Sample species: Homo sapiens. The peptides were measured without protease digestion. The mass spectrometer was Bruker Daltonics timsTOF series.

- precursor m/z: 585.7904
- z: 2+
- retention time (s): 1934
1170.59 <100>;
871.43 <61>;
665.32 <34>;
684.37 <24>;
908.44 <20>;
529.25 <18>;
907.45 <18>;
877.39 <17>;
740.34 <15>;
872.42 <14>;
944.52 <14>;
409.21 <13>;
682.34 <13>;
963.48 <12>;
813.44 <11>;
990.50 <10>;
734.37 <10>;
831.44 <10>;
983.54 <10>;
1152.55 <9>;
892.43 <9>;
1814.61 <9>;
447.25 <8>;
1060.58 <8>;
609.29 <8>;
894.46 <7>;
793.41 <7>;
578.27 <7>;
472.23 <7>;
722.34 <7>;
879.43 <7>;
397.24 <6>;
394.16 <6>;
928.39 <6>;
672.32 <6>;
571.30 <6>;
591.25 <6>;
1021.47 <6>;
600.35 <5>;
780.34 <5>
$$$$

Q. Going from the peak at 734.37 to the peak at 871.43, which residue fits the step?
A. Observed difference: 137.06. Matching residue: histidine (H). Residue mass: 137.06.

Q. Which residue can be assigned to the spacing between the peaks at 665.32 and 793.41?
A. Peak-to-peak difference 128.09; matches lysine (K), residue mass 128.09.

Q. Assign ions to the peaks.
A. 1170.59 is precursor; 871.43 is y7; 665.32 is b6; 908.44 is b8; 734.37 is y6; 793.41 is b7; 472.23 is internal-DLKD; 1021.47 is b9-H2O

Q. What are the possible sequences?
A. GEIHDLKDML, probability 99%